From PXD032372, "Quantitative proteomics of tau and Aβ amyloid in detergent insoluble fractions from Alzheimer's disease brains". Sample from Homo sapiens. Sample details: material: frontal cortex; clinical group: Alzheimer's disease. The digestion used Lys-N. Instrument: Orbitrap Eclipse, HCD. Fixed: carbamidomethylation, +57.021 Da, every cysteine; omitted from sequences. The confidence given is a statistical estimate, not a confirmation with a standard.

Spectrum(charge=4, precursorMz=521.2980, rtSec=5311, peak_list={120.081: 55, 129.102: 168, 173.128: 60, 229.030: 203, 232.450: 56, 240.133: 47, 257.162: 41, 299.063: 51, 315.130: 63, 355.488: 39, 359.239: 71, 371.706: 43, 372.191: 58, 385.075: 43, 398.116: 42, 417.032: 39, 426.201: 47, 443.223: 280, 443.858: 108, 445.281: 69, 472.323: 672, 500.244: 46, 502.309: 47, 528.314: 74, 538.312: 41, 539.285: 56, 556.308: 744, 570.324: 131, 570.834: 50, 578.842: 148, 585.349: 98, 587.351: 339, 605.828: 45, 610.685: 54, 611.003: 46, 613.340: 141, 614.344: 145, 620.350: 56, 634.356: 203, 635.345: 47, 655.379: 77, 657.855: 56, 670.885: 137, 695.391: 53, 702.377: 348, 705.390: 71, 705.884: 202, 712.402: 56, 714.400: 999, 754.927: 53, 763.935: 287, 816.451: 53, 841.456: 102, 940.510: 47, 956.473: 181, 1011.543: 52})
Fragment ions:
mz,ion
359.239,y3 +RAL
472.323,y4 +L
587.351,y5 +D
702.377,y6 +D
614.344,y10++
670.885,y11++ +L
714.400,y12++ +S
763.935,y13++ +V
257.162,b2 +KQ
372.191,b3 +D
443.223,b4 +A
556.308,b5 +L
655.379,b6 +V
371.706,b7++ +S
570.324,b10++ +LRQ
634.356,b11++ +Q
605.828,y10-NH3++
705.390,y12-H2O++
705.884,y12-NH3++
754.927,y13-H2O++
240.133,b2-NH3
120.081,b2-H2O++
426.201,b4-NH3
539.285,b5-NH3
528.314,a5
315.130,QDA internal
500.244,DDLR internal
Interpretation: KQDALVSLRQQLDDLRAL - 0.99
PTMs: none | Molecular formula: C89H156N28O29 | Precursor error: +1.7 ppm | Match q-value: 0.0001 | Protein's organism: Homo sapiens | Observed mass: 2081.163 Da